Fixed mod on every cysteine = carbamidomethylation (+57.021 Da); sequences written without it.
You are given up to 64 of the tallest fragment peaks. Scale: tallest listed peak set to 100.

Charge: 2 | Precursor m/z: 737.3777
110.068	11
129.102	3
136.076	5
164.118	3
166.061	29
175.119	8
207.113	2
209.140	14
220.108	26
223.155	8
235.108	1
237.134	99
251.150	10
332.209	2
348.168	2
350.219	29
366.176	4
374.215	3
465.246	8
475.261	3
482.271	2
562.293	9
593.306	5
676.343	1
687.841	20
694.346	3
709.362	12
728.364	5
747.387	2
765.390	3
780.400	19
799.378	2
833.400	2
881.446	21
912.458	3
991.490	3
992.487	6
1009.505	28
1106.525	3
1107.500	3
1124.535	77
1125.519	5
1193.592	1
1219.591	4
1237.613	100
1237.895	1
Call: VHIDQTAFSTAQR
Chance of being right: 99%
Modified residues: none; Calculated mass: 1472.7372 Da; Explained intensity: 84%; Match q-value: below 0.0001; Protein: 7alpha-cephem-methoxylase P8 chain (SMACR_02342, A0A8S8ZXA4); Protein positions: 149-161; Taxon: Sordaria macrospora; Neutral mass: 1472.741 Da
Assignments: 175.119 -> y1, 207.113 -> int. FS-CO, 209.140 -> a2, 223.155 -> int. HI-CO, 235.108 -> int. FS, 237.134 -> b2, 251.150 -> int. HI, 332.209 -> b3-H2O, 350.219 -> b3, 366.176 -> int. HID, 374.215 -> y3, 465.246 -> b4, 475.261 -> y4, 562.293 -> y5, 593.306 -> b5, 676.343 -> b6-H2O, 687.841 -> y12++, 694.346 -> b6, 709.362 -> y6, 728.364 -> p-H2O++, 765.390 -> b7, 780.400 -> y7, 881.446 -> y8, 912.458 -> b8, 991.490 -> y9-H2O, 992.487 -> y9-NH3, 1009.505 -> y9, 1106.525 -> y10-H2O, 1107.500 -> y10-NH3, 1124.535 -> y10, 1237.613 -> y11

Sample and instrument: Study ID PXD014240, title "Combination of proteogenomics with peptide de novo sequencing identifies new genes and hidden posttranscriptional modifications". Species of origin: Sordaria macrospora. Conditions of this sample: strain: R19027 (wild type); genotype: wild type; genome: PRJNA391581; material: mycelium; time: 7 days; medium: BMM liquid medium; method: trypsin digestion, pH 8. Peptides were generated by digestion with trypsin.